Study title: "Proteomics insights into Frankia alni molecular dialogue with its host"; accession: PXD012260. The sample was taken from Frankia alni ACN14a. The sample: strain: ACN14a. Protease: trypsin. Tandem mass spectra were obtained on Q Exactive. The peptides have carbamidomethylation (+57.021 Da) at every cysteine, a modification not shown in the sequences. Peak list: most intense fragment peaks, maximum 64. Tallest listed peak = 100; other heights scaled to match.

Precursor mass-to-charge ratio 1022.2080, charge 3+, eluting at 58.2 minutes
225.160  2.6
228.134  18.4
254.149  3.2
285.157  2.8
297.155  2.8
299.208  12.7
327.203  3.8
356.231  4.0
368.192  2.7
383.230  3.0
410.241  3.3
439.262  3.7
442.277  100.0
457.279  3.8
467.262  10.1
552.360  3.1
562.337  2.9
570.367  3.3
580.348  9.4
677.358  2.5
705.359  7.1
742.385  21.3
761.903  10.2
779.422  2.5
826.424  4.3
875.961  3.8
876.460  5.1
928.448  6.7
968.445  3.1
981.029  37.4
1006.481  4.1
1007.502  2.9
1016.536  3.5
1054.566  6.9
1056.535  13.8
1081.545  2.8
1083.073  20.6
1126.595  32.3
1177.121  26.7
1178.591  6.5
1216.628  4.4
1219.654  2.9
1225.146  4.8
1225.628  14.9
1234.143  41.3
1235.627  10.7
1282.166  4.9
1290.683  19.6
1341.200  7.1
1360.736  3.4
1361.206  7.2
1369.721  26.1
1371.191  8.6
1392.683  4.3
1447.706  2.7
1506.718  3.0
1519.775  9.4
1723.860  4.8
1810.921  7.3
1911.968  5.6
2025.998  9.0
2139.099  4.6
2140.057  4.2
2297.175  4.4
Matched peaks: 442.277 y4; 1234.143 y23^2; 981.029 y18^2; 1126.595 y21^2; 1177.121 y22^2; 1369.721 y26^2; 742.385 y7; 1083.073 y20^2; 1290.683 y24^2; 228.134 b3; 1225.628 y23-NH3^2; 299.208 a4; 761.903 y14^2; 467.262 b6-H2O; 580.348 b7-H2O; 1361.206 y26-NH3^2; 1341.200 y25^2; 705.359 y13^2; 1054.566 y19^2; 928.448 y9; 876.460 y16^2 13C; 1282.166 y24-NH3^2; 1392.683 y13-NH3; 826.424 y15^2; 457.279 internal FPIV; 875.961 y16^2; 327.203 b4; 1016.536 precursor-NH3^3
Ranked matches: {"GLGVGTLNTSGFPIVEIPLRDADNADPLGR": "99%"}
Molecular formula: C134H218N38O44
Monoisotopic mass: 3063.5989 Da
Intensity explained: 74%
Cleavages seen: 17 of 29
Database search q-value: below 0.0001
From protein: 8-amino-7-oxononanoate synthase (FRAAL5974, Q0RD74)
Position in protein: 583-612
Species: Frankia alni
Precursor neutral mass: 3063.602 Da
Order not shown by the fragments: G1-G3, P13-I14, P18-D21, A22-D23, N24-D26, P27-R30